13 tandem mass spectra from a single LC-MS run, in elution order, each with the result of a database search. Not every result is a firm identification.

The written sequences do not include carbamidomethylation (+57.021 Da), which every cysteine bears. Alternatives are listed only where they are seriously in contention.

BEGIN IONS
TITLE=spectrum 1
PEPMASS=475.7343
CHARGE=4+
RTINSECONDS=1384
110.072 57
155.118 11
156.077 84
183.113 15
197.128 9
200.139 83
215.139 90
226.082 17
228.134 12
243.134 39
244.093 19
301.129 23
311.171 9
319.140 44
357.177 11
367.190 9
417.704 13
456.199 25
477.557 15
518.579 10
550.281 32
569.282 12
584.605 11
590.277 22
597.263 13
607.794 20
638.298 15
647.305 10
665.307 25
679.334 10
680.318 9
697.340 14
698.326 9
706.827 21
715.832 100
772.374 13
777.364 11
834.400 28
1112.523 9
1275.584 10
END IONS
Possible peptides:
- LENITDDHKHQIHYH [very strong, 99%]
Labelled peaks: 715.832: y11++, 215.139: a2, 156.077: y1, 200.139: internal-NI-CO, 110.072: imm(H), 319.140: y2, 243.134: b2, 550.281: y8++, 834.400: y6, 456.199: y3, 665.307: y10++, 301.129: y2-H2O, 706.827: y11-H2O++, 607.794: y9++, 244.093: internal-EN, 226.082: internal-EN-H2O, 477.557: y11+++, 697.340: y5, 772.374: y12++, 417.704: y6++, 569.282: y4, 228.134: internal-NI, 357.177: b3, 680.318: y5-NH3, 367.190: y8+++

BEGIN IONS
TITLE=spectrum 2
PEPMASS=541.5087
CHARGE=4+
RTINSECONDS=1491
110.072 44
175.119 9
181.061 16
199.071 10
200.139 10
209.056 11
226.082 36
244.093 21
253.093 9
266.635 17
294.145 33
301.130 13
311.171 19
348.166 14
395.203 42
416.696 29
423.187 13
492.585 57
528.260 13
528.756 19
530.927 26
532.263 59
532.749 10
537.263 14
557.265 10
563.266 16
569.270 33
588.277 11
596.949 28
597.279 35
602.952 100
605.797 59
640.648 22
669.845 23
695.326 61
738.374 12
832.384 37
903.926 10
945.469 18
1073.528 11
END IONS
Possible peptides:
- ENITDDHKHQIHYHYGR [very strong, 99%]
Labelled peaks: 602.952: y14+++, 695.326: y5, 532.263: y4, 605.797: y9++, 492.585: y11+++, 110.072: imm(H), 395.203: y3, 832.384: y6, 226.082: b2-H2O, 597.279: y9-NH3++, 569.270: y13+++, 416.696: y6++, 530.927: y12+++, 669.845: y10++, 640.648: y15+++, 244.093: b2, 528.756: y8-NH3++, 945.469: y7, 266.635: y4++, 348.166: y5++, 537.263: y8++, 301.130: internal-HY, 738.374: y11++, 1073.528: y8, 903.926: y14++, 253.093: internal-DH, 175.119: y1

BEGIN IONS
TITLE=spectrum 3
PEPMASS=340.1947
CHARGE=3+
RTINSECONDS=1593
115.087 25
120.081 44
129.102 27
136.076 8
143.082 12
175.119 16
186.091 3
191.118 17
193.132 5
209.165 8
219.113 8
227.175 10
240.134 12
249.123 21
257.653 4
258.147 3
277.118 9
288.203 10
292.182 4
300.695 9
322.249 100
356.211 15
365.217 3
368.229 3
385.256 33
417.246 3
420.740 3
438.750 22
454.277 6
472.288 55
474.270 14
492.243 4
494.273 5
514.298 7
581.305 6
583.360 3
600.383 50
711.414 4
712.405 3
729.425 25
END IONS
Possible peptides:
- (carb)-VFEKSPLR [very strong, 99%]
Labelled peaks: 472.288: y4, 600.383: y5, 120.081: imm(F), 385.256: y3, 115.087: a1, 729.425: y6, 438.750: y7++, 249.123: internal-FE-CO, 175.119: y1, 356.211: y6-H2O++, 240.134: internal-EK-H2O, 143.082: b1, 288.203: y2, 300.695: y5++, 277.118: internal-FE, 454.277: y4-H2O, 193.132: y3++, 711.414: y6-H2O, 492.243: internal-FEKS, 292.182: y5-NH3++, 368.229: y3-NH3, 583.360: y5-NH3, 365.217: y6++, 258.147: internal-EK, 712.405: y6-NH3

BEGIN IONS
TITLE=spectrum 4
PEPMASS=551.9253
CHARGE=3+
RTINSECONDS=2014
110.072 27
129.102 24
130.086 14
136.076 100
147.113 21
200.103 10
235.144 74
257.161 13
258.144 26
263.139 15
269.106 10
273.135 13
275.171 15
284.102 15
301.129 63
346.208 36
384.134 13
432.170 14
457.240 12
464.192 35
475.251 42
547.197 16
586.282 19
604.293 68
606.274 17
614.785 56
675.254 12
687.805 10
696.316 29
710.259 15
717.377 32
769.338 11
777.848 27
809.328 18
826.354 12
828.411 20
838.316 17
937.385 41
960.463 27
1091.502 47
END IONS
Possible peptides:
- VYYHMDQLEEAQK [very strong, 99%]
Labelled peaks: 136.076: imm(Y), 235.144: a2, 604.293: y5, 301.129: internal-YH, 614.785: y10++, 1091.502: y9, 475.251: y4, 937.385: b7, 346.208: y3, 464.192: internal-YYH, 717.377: y6, 696.316: y11++, 960.463: y8, 110.072: imm(H), 777.848: y12++, 258.144: y2-NH3, 129.102: y1-H2O, 147.113: y1, 828.411: y7-NH3, 586.282: y5-H2O, 809.328: b6, 606.274: y10-NH3++, 547.197: internal-YHMD, 263.139: b2, 275.171: y2, 432.170: internal-YHM, 130.086: y1-NH3, 273.135: internal-YH-CO, 384.134: internal-HMD, 257.161: y2-H2O, 457.240: y4-H2O, 769.338: y12-NH3++, 269.106: internal-HM, 200.103: internal-AQ, 687.805: y11-NH3++

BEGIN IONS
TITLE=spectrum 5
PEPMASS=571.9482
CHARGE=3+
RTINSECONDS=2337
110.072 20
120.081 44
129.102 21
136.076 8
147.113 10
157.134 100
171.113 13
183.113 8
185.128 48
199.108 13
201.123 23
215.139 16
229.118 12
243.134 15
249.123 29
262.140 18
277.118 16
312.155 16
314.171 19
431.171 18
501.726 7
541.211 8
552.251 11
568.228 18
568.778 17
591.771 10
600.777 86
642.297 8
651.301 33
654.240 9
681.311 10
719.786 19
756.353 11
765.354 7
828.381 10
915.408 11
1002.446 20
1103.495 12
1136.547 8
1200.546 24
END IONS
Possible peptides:
- ALEVTPTSSFLHHQM(ox) [very strong, 99%]
Labelled peaks: 157.134: a2, 600.777: y10++, 185.128: b2, 120.081: imm(F), 651.301: y11++, 1200.546: y10, 201.123: internal-VT, 1002.446: y8, 110.072: imm(H), 314.171: b3, 568.228: y4, 431.171: y3, 568.778: y10-CH4SO++, 215.139: internal-LE-CO, 243.134: internal-LE, 199.108: internal-TP, 171.113: internal-TP-CO, 229.118: internal-EV, 1103.495: y9, 756.353: y13-H2O++, 915.408: y7, 552.251: y9++, 591.771: y10-H2O++, 681.311: y5, 828.381: y6, 183.113: internal-VT-H2O, 642.297: y11-H2O++, 1136.547: y10-CH4SO, 501.726: y8++, 765.354: y13++

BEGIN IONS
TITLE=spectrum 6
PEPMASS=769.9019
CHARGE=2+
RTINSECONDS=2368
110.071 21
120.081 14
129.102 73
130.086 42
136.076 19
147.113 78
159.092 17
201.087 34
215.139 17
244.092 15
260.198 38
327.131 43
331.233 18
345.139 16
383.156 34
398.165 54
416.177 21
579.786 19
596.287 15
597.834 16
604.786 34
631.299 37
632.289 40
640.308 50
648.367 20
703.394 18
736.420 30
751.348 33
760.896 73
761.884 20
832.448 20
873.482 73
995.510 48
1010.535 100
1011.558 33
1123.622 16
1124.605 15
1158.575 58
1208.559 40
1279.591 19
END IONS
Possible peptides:
- ENTAIHHYLEALK [very strong, 99%]
Labelled peaks: 1010.535: y8, 147.113: y1, 760.896: prec-H2O++, 873.482: y7, 129.102: y1-H2O, 398.165: b4-H2O, 640.308: b11++, 327.131: b3-H2O, 130.086: y1-NH3, 1208.559: b10, 260.198: y2, 631.299: b11-H2O++, 604.786: b10++, 201.087: internal-EA, 736.420: y6, 416.177: b4, 110.071: imm(H), 648.367: y11++, 136.076: imm(Y), 1279.591: b11, 331.233: y3, 345.139: b3, 597.834: y10++, 1123.622: y9, 244.092: b2

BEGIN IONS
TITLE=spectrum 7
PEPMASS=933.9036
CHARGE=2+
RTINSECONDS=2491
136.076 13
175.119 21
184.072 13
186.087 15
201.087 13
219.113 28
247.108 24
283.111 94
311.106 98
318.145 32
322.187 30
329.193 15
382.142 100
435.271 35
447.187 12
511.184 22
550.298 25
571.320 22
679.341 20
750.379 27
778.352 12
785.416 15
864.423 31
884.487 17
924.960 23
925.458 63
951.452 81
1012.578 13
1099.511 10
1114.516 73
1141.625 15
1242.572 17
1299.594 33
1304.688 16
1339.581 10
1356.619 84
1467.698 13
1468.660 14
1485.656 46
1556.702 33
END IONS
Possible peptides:
- M(ox)YAEGGQYSNAEDIFR [very strong, 99%]
Labelled peaks: 382.142: b3, 311.106: b2, 283.111: a2, 1356.619: y12, 951.452: y8, 1114.516: y9, 1485.656: y13, 435.271: y3, 1556.702: y14, 1299.594: y11, 318.145: b3-CH4SO, 864.423: y7, 322.187: y2, 750.379: y6, 550.298: y4, 247.108: b2-CH4SO, 511.184: b4, 175.119: y1, 679.341: y5, 1242.572: y10, 186.087: internal-GQ, 201.087: internal-AE, 136.076: imm(Y), 447.187: b4-CH4SO, 1339.581: y12-NH3

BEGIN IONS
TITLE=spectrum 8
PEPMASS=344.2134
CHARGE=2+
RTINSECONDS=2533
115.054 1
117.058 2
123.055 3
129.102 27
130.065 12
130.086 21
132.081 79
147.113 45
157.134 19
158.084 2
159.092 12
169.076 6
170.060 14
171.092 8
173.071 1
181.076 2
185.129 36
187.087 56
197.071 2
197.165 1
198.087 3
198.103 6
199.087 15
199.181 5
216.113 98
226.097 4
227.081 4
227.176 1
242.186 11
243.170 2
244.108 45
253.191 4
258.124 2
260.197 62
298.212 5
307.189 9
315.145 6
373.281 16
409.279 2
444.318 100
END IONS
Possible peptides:
- GWALLK [moderate, 75%]
- GWAIIK [very weak, 15%]
Mass alone cannot separate the I and L versions.
Labelled peaks, taking the likeliest candidate: 444.318: y4, 216.113: a2, 260.197: y2, 147.113: y1, 244.108: b2, 185.129: internal-AL, 129.102: y1-H2O, 130.086: y1-NH3, 157.134: internal-AL-CO, 373.281: y3, 159.092: imm(W), 242.186: y2-H2O, 307.189: y5-NH3++, 315.145: b3, 298.212: internal-ALL, 199.181: internal-LL-CO, 226.097: b2-H2O, 243.170: y2-NH3, 258.124: internal-WA, 227.176: internal-LL

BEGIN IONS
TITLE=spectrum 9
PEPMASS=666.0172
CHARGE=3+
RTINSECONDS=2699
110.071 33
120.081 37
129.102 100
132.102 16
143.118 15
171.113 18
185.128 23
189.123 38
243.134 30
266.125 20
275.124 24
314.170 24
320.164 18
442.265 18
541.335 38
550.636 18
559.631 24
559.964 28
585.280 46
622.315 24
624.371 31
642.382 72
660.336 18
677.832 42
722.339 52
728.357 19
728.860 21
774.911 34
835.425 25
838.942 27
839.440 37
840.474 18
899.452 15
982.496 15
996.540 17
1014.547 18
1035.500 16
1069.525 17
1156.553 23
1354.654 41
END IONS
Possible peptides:
- KALEVTPTSSFLHHQMGL [very strong, 99%]
Labelled peaks: 642.382: b6, 722.339: y6, 585.280: y5, 677.832: y12++, 1354.654: y12, 541.335: b5, 189.123: y2, 120.081: imm(F), 839.440: b15++ 13C, 774.911: b14++, 110.071: imm(H), 624.371: b6-H2O, 243.134: internal-LE, 838.942: b15++, 835.425: y7, 275.124: internal-HH, 314.170: internal-ALE, 185.128: internal-AL, 1156.553: y10, 728.860: y13++ 13C, 266.125: internal-HQ, 728.357: y13++, 442.265: b4, 660.336: prec-NH3+++, 1014.547: b10, 171.113: y2-H2O, 320.164: y3, 1069.525: y9, 996.540: b10-H2O, 132.102: y1, 982.496: y8

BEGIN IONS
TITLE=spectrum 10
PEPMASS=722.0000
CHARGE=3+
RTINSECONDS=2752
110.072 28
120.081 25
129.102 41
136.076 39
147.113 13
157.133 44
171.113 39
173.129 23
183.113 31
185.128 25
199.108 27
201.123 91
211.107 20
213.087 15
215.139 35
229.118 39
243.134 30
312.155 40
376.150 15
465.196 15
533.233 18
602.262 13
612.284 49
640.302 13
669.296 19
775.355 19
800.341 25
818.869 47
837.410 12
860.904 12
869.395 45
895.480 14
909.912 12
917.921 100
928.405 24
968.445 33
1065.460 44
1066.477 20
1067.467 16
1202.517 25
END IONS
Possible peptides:
- EVTPTSSFLHHQ(deam)MGLCYR [strong, 90%]
Labelled peaks: 917.921: y15++, 201.123: a2, 612.284: y15+++, 818.869: y13++, 869.395: y14++, 1065.460: y8, 312.155: b3-H2O, 229.118: b2, 136.076: imm(Y), 171.113: internal-GL, 968.445: y16++, 110.072: imm(H), 199.108: internal-TP, 120.081: imm(F), 1202.517: y9, 928.405: y7, 211.107: b2-H2O, 775.355: y12++, 533.233: y8++

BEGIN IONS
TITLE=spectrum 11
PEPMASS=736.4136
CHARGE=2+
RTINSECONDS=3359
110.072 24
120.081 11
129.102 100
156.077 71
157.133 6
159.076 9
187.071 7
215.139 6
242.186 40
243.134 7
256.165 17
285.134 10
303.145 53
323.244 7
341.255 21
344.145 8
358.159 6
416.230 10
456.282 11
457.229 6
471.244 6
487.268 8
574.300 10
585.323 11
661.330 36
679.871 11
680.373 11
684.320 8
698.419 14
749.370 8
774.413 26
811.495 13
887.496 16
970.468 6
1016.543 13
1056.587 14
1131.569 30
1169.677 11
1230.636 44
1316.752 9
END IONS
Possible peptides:
- LKVDELISSAIFH [very strong, 99%]
Labelled peaks: 156.077: y1, 303.145: y2, 1230.636: y11, 242.186: b2, 661.330: y6, 1131.569: y10, 774.413: y7, 110.072: imm(H), 341.255: b3, 887.496: y8, 1056.587: b10, 1016.543: y9, 811.495: b7, 680.373: y12++ 13C, 1169.677: b11, 679.871: y12++, 456.282: b4, 585.323: b5, 120.081: imm(F), 574.300: y5, 416.230: y3, 285.134: y2-H2O, 159.076: internal-SA, 1316.752: b12, 487.268: y4, 344.145: internal-VDE, 323.244: b3-H2O, 243.134: internal-EL, 358.159: internal-DEL, 471.244: internal-DELI, 215.139: internal-EL-CO, 457.229: internal-VDEL

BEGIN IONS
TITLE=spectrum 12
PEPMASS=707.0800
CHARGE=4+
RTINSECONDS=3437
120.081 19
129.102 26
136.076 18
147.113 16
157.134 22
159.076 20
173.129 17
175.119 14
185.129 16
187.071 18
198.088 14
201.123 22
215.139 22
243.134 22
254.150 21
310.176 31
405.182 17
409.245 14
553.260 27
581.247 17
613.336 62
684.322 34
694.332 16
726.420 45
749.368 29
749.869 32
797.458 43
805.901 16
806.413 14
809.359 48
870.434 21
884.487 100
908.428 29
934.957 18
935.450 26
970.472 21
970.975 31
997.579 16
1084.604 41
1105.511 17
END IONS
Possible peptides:
- (ac)-ALECLEQAEEIIQQEHSDKEEVR [strong, 90%]
Labelled peaks: 684.322: y11-NH3++, 749.869: y12++ 13C, 970.975: y16++ 13C, 749.368: y12++, 970.472: y16++, 870.434: y14++, 934.957: y15++, 175.119: y1

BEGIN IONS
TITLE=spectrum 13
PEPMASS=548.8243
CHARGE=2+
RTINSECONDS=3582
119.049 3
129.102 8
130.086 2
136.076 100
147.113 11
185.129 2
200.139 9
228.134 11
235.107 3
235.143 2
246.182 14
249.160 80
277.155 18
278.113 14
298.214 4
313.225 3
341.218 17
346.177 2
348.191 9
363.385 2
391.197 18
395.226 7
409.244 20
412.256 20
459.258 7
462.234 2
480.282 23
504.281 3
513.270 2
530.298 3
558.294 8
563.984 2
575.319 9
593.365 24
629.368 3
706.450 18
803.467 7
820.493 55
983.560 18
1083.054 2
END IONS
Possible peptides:
- LYNLLAYVK [very strong, 99%]
Labelled peaks: 136.076: imm(Y), 249.160: a2, 820.493: y7, 593.365: y5, 480.282: y4, 409.244: y3, 412.256: internal-NLLA, 391.197: b3, 277.155: b2, 706.450: y6, 983.560: y8, 341.218: internal-NLL, 278.113: internal-YN, 246.182: y2, 147.113: y1, 228.134: internal-NL, 200.139: internal-NL-CO, 348.191: internal-LAY, 129.102: y1-H2O, 803.467: y7-NH3, 298.214: internal-LLA, 235.107: internal-AY, 504.281: b4, 185.129: internal-LA, 130.086: y1-NH3

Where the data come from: Organism of origin: Homo sapiens. Fragmentation method: HCD.